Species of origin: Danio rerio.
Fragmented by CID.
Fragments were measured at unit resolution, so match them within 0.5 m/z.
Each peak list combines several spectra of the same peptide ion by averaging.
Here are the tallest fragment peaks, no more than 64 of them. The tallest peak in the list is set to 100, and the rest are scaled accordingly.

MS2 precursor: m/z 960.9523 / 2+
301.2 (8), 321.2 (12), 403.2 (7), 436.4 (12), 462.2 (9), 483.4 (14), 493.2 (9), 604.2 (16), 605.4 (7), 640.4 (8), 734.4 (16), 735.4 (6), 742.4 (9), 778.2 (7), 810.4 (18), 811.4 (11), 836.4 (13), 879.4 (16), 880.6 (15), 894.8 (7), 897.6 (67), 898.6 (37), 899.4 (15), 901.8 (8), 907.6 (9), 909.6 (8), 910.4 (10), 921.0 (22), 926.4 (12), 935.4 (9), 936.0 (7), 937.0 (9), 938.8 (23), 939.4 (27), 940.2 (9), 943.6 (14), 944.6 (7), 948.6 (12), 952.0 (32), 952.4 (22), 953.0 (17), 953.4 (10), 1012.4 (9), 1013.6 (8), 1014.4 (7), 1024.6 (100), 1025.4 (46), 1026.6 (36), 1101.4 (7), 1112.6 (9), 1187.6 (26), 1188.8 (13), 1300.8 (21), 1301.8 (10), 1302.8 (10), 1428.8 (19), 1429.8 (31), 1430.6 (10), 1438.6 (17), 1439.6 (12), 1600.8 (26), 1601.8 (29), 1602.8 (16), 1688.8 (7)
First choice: YYRPTEVDYLQGDSSK (prob. 99%)
Calculated mass: 1919.8901 Da | Intensity explained: 52% | Cleavages seen: 9 of 15
Peak labels:
y3	321.2
y4	436.4
y5	493.2
y7	734.4
y8	897.6
y9	1012.4
y13	1438.6
b3	483.4
b6	810.4
b7	909.6
b8	1024.6
b9	1187.6
b10	1300.8
b11	1428.8
b13	1600.8
p-H2O(2+)	952.0
y7+i	735.4
b6+i	811.4
y8+i	898.6
b8+i	1025.4
b10+i	1301.8
y13+i	1439.6
b13+i	1601.8